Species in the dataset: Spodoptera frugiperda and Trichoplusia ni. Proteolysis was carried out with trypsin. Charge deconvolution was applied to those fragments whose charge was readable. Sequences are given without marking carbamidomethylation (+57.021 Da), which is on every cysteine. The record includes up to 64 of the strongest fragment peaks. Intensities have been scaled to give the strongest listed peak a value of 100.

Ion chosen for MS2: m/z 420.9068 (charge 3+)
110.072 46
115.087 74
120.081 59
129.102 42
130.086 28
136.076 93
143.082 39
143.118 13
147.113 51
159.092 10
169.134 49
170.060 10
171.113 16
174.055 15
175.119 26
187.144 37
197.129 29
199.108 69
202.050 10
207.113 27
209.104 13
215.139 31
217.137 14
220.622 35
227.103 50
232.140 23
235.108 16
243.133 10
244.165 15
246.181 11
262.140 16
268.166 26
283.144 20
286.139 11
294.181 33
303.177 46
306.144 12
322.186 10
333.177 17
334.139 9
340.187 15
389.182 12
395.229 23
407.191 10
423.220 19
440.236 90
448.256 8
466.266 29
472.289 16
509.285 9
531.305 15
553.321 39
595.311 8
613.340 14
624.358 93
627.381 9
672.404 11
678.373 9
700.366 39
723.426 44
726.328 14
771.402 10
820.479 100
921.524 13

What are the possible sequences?
PELTPVAIHAGR (confident, 99%)

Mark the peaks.
110.072	imm(H)
175.119	y_1
199.108	a_2
220.622	y_4 2+
227.103	b_2
232.140	y_2
268.166	int(PVA)
303.177	y_3
322.186	int(AIH)
340.187	b_3
423.220	b_4-H2O
440.236	y_4
553.321	y_5
624.358	y_6
723.426	y_7
820.479	y_8
921.524	y_9